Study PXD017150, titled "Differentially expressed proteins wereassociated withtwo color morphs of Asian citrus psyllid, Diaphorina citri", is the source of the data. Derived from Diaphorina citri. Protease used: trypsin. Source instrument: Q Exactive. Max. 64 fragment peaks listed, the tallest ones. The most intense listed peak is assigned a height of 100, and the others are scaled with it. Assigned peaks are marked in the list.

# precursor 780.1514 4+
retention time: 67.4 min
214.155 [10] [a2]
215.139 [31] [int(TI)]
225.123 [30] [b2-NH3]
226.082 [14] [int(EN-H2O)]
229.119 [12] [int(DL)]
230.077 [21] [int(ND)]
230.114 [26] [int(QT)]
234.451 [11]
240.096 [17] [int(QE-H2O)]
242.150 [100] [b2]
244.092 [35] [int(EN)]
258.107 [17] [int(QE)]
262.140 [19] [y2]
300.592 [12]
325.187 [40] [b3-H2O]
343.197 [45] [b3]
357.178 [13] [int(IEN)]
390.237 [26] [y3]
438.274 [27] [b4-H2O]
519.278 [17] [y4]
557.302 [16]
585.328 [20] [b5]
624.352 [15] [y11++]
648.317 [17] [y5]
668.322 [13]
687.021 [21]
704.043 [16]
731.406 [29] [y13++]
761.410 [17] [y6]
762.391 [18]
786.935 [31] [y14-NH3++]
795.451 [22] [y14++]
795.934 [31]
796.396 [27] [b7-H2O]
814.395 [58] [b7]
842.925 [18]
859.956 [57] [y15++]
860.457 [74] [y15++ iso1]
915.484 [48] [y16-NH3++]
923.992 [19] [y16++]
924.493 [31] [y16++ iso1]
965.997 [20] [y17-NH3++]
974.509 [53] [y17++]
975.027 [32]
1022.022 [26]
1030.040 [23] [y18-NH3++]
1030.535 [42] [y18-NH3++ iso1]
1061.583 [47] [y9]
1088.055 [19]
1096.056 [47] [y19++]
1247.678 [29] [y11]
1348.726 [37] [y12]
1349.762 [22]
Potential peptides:
1. IQTIENDLDQTQEQLTSVATKLEEKDK: 0.99
Formula: C131H221N35O52 | Calculated monoisotopic mass: 3116.5725 Da | Precursor mass error: +1.3 ppm | Share of listed intensity explained: 83% | Protein: Tropomyosin isoform X4 (LOC103506877, A0A3Q0IN50)